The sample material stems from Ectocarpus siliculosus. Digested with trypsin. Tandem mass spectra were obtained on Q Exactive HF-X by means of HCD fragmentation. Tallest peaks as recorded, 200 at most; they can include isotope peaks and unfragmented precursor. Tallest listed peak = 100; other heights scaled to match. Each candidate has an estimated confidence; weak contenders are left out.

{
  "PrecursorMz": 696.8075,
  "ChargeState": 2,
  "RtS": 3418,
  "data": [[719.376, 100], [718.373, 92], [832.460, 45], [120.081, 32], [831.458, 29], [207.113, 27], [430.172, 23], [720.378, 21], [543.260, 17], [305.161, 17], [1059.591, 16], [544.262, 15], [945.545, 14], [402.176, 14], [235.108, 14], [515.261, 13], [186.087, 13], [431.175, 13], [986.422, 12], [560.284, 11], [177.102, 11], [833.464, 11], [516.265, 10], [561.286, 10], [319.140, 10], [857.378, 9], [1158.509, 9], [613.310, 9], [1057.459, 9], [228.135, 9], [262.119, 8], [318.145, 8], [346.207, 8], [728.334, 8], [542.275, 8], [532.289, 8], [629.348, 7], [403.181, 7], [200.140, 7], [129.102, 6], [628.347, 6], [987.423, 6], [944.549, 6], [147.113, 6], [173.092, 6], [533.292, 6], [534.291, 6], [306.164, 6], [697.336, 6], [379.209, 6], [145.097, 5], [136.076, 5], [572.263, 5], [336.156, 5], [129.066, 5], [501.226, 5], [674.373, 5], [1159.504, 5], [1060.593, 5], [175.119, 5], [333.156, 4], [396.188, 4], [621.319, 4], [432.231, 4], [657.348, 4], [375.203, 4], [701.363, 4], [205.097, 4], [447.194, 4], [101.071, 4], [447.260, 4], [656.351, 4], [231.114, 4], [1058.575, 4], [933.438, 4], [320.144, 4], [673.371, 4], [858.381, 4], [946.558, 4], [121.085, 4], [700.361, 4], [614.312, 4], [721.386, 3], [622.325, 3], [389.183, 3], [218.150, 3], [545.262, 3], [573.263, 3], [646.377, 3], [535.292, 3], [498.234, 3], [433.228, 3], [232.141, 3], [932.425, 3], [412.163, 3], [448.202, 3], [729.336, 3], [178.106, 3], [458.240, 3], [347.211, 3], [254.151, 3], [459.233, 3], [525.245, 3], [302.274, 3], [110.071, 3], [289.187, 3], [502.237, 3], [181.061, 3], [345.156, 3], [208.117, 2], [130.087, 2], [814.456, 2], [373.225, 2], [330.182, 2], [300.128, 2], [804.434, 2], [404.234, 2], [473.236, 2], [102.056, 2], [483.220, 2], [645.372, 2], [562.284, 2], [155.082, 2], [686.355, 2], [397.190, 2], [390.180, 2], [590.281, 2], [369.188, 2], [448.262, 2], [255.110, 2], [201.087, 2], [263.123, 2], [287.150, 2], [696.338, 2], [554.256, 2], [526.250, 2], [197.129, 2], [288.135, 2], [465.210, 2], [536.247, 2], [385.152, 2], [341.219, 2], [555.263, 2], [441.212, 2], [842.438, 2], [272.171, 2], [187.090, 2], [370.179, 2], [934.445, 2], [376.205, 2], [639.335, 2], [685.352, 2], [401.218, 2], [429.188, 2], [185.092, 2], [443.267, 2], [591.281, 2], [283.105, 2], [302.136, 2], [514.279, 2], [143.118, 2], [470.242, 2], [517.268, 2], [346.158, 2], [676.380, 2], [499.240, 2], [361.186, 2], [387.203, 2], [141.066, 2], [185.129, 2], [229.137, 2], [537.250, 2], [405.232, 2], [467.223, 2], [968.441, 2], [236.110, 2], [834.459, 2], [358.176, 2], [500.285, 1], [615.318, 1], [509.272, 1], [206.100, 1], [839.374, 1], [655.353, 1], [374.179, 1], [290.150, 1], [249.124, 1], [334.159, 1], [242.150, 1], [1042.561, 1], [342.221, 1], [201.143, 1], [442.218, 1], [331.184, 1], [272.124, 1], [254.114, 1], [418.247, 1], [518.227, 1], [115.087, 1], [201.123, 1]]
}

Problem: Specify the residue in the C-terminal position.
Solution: It is arginine (R).

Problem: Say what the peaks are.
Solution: imm. E at 102.056, imm. F at 120.081, imm. F isotope at 121.085, imm. Y at 136.076, y1 at 175.119, a2 at 207.113, a2 isotope at 208.117, y2 at 232.141, b2 at 235.108, b2 isotope at 236.110, int(TAE) at 302.136, b3-18 at 318.145, b3 at 336.156, y3 at 379.209, b4-18 at 389.183, int(TAEE) at 431.175, b5-18 at 518.227, y4-17 at 525.245, y4 at 542.275, y5 at 613.310, y5 isotope at 614.312, y5 2nd isotope at 615.318, y6 at 728.334, y6 isotope at 729.336, y7-18 at 839.374, y7 at 857.378, y7 isotope at 858.381, y8 at 986.422, y8 isotope at 987.423, y9 at 1057.459, y10 at 1158.509, y10 isotope at 1159.504

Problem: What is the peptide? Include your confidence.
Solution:
  SFTAEEDAYFGR [99%]
Probably mixed in: GAGFNIIPSSTGAAK (2+), giving b2 at 129.066, y1 at 147.113, b3 at 186.087, y2 at 218.150, y3 at 289.187, b4 at 333.156, y4 at 346.207, y5 at 447.260, y6 at 534.291, b6 at 560.284, y7 at 621.319, b7 at 673.371, y8 at 718.373, y9 at 831.458